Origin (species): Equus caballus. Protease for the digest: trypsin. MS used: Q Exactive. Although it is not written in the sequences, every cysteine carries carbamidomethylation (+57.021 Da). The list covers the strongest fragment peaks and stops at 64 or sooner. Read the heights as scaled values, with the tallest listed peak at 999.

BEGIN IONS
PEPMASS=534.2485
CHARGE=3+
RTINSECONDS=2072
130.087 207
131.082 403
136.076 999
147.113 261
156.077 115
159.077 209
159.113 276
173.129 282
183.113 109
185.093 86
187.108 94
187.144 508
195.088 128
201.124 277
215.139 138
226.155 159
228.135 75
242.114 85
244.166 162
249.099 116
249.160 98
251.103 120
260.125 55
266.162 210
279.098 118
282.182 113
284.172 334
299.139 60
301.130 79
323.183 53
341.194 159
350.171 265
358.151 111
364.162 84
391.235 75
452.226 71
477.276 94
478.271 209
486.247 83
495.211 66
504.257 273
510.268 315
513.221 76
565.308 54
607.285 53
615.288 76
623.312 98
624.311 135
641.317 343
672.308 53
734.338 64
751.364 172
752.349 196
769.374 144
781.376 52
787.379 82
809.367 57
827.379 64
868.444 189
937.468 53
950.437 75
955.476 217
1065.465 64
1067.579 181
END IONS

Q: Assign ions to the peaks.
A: 130.087 -> y1-NH3 | 131.082 -> a2 | 136.076 -> Imm-Y | 147.113 -> y1 | 159.077 -> b2 | 242.114 -> b3-H2O | 260.125 -> b3 | 266.162 -> y2-H2O | 284.172 -> y2 | 364.162 -> internal-PEH | 510.268 -> y4 | 607.285 -> y5-NH3 | 624.311 -> y5 | 787.379 -> y6 | 950.437 -> y7 | 1065.465 -> y8

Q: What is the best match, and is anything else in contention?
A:
1) SATLYDYYNPEHK 0.99

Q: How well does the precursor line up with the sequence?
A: Since the calculated m/z is 534.2475, the error works out to +2.0 ppm.

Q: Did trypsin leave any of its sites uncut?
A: It has none.

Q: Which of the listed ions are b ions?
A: b2 and b3.

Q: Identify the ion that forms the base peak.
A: Ion Imm-Y is the peak at m/z 136.076: the immonium ion of tyrosine.